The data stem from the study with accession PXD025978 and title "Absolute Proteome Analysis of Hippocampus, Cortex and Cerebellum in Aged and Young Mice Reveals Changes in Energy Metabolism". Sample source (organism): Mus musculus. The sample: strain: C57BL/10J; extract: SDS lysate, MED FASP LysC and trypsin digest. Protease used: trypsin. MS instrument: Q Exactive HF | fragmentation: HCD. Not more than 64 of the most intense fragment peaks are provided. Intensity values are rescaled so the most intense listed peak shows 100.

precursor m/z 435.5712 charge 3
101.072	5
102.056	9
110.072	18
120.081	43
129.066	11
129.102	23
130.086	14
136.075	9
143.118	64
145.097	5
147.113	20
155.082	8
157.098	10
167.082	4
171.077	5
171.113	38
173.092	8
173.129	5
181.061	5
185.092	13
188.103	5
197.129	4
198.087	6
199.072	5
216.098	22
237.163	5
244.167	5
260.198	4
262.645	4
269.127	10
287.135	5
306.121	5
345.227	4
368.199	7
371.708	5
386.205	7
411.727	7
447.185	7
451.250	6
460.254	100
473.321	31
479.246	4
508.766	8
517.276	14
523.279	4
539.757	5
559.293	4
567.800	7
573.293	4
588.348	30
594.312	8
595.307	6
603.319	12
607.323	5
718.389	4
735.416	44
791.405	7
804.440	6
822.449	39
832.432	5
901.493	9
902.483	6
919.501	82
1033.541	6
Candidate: VATNPSFDGRLK
Conf.: 0.99
Modified residues: none
Chemical formula: C57H93N17O18
From protein: Atlastin-2 (Atl2, Q6PA06)
Residues the ladder does not order: G9-R10
Annotated peaks: 460.254 = y(8)^2, 919.501 = y(8), 143.118 = a(2), 735.416 = y(6), 120.081 = immonium F, 822.449 = y(7), 171.113 = b(2), 473.321 = y(4), 588.348 = y(5), 129.102 = y(1)-H2O, 216.098 = int. TN, 147.113 = y(1), 130.086 = y(1)-NH3, 517.276 = y(9)^2, 185.092 = int. PS, 603.319 = y(11)^2, 269.127 = int. ATN-H2O, 157.098 = int. PS-CO, 901.493 = y(8)-H2O, 508.766 = y(9)-NH3^2, 155.082 = int. AT-H2O, 173.092 = int. AT, 594.312 = y(11)-H2O^2, 411.727 = y(7)^2, 567.800 = y(10)^2, 447.185 = int. PSFD, 386.205 = b(4), 902.483 = y(8)-NH3, 451.250 = y(8)-H2O^2, 198.087 = int. TN-H2O, 1033.541 = y(9), 804.440 = y(7)-H2O, 237.163 = y(4)^2, 145.097 = int. AT-CO, 287.135 = int. ATN, 244.167 = a(3), 188.103 = int. TN-CO, 167.082 = int. PS-H2O, 260.198 = y(2), 718.389 = y(6)-NH3